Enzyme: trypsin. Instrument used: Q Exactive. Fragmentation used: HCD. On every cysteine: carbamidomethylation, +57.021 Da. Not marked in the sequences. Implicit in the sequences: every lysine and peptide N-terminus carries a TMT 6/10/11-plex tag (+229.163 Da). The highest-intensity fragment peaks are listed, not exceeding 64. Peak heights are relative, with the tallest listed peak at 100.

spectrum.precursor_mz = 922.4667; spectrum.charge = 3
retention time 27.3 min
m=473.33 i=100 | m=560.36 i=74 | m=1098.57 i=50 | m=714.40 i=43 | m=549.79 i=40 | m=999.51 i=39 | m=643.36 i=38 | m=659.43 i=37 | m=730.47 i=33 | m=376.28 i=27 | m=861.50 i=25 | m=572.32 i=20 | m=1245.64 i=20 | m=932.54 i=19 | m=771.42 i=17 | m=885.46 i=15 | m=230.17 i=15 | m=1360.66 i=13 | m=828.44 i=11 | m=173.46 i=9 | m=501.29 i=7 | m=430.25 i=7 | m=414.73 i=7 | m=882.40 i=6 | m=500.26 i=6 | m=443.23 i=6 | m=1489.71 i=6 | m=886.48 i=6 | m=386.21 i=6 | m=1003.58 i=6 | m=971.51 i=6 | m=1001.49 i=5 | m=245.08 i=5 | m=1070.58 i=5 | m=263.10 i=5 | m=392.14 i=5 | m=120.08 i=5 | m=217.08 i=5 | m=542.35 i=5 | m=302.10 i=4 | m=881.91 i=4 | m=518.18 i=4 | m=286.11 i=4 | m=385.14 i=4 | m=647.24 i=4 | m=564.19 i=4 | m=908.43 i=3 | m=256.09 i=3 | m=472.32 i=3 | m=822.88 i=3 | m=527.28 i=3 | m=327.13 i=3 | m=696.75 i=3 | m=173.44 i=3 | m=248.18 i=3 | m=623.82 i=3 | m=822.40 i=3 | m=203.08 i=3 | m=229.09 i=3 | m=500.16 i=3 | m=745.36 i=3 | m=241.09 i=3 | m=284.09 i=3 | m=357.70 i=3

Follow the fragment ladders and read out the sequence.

Precursor: m/z 922.4667; charge: 3+; neutral mass: 2764.378 Da.

From the C-terminus, the y series, with water plus one proton (19.018) as its origin:
y1 376.28: +357.26 = K(+229.16)
y2 473.33: +97.05 = P
y3 560.36: +87.03 = S
y4 659.43: +99.07 = V
y5 730.47: +71.04 = A
y6 861.50: +131.03 = M
y7 932.54: +71.04 = A
y8 1003.58: +71.04 = A
Intact peptide (MH+) less the final y ion: 1761.81 = a stretch that the mass alone does not identify

Reading the b ions from the N-terminus, with a proton (1.007) as the start:
b2 430.25: +429.24 = a gap consistent with A + E, after taking off the terminal +229.16
b3 501.29: +71.04 = A
b4 572.32: +71.03 = A
b5 643.36: +71.04 = A
b6 714.40: +71.04 = A
b7 771.42: +57.02 = G
b8 828.44: +57.02 = G
b9 885.46: +57.02 = G
b10 999.51: +114.05 = N
b11 1098.57: +99.06 = V
b12 1245.64: +147.07 = F
b13 1360.66: +115.02 = D
b14 1489.71: +129.05 = E

The complement of y 1003.58 lies 273.10 from b 1489.71: a gap consistent with C(+57.02) + L/I, or S + W

That gives [gap 429.24]AAAAGGGNVFDE[gap 273.10]AAMAVSPK; these steps do not settle the rest.

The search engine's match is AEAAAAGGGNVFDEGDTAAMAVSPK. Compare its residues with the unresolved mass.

429.24: [+229.1629]-AE, 429.243 by calculation
273.10: GDT, 273.096 by calculation
Calculated mass 2764.374 Da; observed 2764.378 Da.

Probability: 99%
Marked peaks: 473.33 [y2], 560.36 [y3], 1098.57 [b11], 714.40 [b6], 999.51 [b10], 643.36 [b5], 659.43 [y4], 730.47 [y5], 376.28 [y1], 861.50 [y6], 572.32 [b4], 1245.64 [b12], 932.54 [y7], 771.42 [b7], 885.46 [b9], 230.17 [intact tag], 1360.66 [b13], 828.44 [b8], 501.29 [b3], 430.25 [b2], 1489.71 [b14], 1003.58 [y8], 971.51 [a10], 245.08 [internal-DE], 1070.58 [a11], 263.10 [internal-FD], 392.14 [internal-FDE], 120.08 [imm F], 217.08 [internal-DT], 542.35 [y3-H2O], 302.10 [internal-DEG], 286.11 [internal-GGGN], 822.40 [y24^3], 203.08 [internal-AM], 229.09 [internal-GGN], 284.09 [internal-DEG-H2O]